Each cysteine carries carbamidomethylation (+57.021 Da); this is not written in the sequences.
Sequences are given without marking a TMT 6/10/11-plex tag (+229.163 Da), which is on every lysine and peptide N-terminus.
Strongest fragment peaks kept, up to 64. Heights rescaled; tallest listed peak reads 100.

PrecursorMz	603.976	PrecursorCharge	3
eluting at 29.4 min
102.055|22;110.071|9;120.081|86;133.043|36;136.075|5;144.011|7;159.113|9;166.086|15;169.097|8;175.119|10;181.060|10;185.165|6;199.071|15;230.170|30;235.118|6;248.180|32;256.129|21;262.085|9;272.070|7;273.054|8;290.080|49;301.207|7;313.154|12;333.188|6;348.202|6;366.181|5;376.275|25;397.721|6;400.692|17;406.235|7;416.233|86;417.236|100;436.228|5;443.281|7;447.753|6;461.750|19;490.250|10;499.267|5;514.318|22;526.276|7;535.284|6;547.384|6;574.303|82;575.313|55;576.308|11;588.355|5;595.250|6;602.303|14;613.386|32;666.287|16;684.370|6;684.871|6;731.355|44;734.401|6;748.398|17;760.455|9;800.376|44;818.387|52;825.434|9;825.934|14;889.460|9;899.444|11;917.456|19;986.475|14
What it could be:
1. NVAVFGGGNVAM(ox)DSAR 99%
Modifications: oxidation on M12
Theoretical neutral mass: 1808.9042 Da
Matched intensity: 18%
Backbone bonds with an ion: 8 of 15
Source protein: Glutamate synthase (NADPH), homotetrameric (gltA, A0A6P1ZBI1)
Protein's organism: Oceanidesulfovibrio marinus
Residues the ladder does not order: N1-V2, G6-V10, M12-D13, S14-A15
Assigned peaks: 175.119 is y1; 333.188 is y3; 595.250 is y5; 666.287 is y6; 443.281 is b2; 514.318 is b3; 613.386 is b4; 760.455 is b5; 120.081 is imm F; 230.170 is intact tag

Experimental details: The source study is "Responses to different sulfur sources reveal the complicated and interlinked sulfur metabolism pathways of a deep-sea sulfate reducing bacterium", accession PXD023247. Sample species: Oceanidesulfovibrio marinus. Experimental condition: run type: fraction series; strain: CS1; material: cells. Cleaved with trypsin. The instrument in this experiment was Q Exactive Plus; ions were fragmented by HCD.